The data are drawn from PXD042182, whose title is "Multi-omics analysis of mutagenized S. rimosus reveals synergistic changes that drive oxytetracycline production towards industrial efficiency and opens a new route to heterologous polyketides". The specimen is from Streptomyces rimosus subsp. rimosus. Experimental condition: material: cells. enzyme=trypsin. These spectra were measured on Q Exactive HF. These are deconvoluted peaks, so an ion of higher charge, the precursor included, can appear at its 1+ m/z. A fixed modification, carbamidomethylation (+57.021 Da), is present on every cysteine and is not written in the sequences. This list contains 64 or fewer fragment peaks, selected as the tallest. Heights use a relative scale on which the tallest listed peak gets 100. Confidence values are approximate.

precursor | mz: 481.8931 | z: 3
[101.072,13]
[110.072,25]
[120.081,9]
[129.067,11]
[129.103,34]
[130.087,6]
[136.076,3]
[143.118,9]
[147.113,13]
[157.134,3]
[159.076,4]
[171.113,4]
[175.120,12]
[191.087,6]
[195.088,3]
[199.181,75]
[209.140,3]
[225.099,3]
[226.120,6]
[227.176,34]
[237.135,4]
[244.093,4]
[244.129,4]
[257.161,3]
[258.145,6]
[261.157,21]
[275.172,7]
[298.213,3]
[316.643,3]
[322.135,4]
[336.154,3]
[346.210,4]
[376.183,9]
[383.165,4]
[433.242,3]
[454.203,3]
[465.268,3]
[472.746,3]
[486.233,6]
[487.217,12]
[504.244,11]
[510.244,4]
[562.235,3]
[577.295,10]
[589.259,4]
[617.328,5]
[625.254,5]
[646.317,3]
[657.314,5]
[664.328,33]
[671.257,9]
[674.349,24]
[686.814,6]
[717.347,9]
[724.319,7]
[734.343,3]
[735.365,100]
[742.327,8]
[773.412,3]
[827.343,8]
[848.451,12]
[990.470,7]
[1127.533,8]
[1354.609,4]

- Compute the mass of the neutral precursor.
  The value is 1442.657 Da, the product of (m/z − 1.00728) and 3.

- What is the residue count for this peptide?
  The peptide has 14 residues.

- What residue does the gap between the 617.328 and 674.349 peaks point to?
  The interval measures 57.021 and matches glycine (G), residue mass 57.021.

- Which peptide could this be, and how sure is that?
  AGTSHGCVGLQDNK (99%)

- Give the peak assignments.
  {"a2": 101.072, "H immonium": 110.072, "b2": 129.067, "y1-H2O": 129.103, "y1-NH3": 130.087, "y1": 147.113, "y2-NH3": 244.129, "y2": 261.157, "y3": 376.183, "b5": 454.203, "y4-H2O": 486.233, "y4-NH3": 487.217, "y4": 504.244, "y5": 617.328, "y6-NH3": 657.314, "b7": 671.257, "y6": 674.349, "y13++": 686.814, "y7": 773.412, "b9": 827.343, "y9": 990.470, "y10": 1127.533, "y13-H2O": 1354.609}

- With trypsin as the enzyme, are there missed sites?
  Missed sites: 0.

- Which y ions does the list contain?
  y1, y2, y3, y4, y5, y6, y7, y9, y10 and y13.

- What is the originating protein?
  L,D-transpeptidase LppS (lppS6, A0ABY3Z6Q7), residues 352 to 365.

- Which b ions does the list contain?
  b2, b5, b7 and b9.